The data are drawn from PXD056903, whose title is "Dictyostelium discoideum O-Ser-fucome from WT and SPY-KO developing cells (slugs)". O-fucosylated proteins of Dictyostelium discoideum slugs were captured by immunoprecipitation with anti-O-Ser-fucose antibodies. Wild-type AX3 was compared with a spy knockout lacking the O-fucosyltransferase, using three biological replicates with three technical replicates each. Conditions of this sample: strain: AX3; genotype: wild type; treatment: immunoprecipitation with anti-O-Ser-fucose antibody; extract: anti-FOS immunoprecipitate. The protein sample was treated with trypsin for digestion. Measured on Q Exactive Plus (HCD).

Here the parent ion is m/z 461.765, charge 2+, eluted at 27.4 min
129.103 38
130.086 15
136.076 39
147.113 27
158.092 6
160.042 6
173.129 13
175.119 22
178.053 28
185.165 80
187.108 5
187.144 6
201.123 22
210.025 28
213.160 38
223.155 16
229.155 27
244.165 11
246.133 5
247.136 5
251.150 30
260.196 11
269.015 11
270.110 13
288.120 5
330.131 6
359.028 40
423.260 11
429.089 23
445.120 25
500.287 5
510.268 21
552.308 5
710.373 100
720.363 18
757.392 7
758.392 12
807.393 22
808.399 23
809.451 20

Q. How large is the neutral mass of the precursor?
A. Taking the proton mass 1.00728 off the m/z and then multiplying by 2 gives 921.515 Da.

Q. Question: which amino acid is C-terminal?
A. Lysine, K.

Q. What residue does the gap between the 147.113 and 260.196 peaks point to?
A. A gap of 113.083 fits leucine or isoleucine (L/I), residue mass 113.084.

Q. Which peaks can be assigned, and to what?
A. 147.11 y(1), 260.20 y(2), 423.26 y(3), 552.31 y(4), 710.37 y(6), 213.16 b(2), 129.10 y(1)-H2O, 130.09 y(1)-NH3, 185.17 a(2), 270.11 internal ASE-H2O, 288.12 internal ASE, 136.08 imm(Y)

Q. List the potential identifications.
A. IVASEYLK
Probability correct: 99%

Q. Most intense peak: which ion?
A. The ion y(6) accounts for m/z 710.373: the last 6 residues (ASEYLK), charge 1+.

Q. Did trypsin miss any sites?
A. It has none.

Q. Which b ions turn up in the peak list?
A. b2.